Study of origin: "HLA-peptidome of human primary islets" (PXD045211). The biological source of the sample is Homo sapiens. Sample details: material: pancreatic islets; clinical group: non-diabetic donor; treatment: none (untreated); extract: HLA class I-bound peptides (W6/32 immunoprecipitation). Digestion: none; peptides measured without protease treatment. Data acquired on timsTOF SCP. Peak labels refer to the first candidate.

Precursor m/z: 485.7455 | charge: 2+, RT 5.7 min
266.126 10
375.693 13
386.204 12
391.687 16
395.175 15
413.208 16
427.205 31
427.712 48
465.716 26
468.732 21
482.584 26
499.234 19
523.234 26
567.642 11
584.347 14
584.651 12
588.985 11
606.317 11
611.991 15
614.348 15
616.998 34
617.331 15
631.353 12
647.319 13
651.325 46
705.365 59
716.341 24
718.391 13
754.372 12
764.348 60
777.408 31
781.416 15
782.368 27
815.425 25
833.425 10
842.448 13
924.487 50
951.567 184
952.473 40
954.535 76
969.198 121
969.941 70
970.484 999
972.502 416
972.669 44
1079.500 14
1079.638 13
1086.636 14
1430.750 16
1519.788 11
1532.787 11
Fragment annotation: precursor 970.484 | y7 705.365 | b6 651.325 | b8++ 427.205 | b7 782.368 | b5 523.234 | b7++ 391.687 | a7 754.372 | y8 833.425 | b2 266.126
Assignment: HQEGAKMAV (probable)
Monoisotopic mass: 969.4702 Da | Precursor mass error: +6.4 ppm | Intensity explained: 43% | Bonds covered: 6 of 8 | Source protein: Catenin beta-1 (CTNNB1, P35222) | Residues: 265-273 | Organism: Homo sapiens | Order not fixed by the main ion series: E3-A5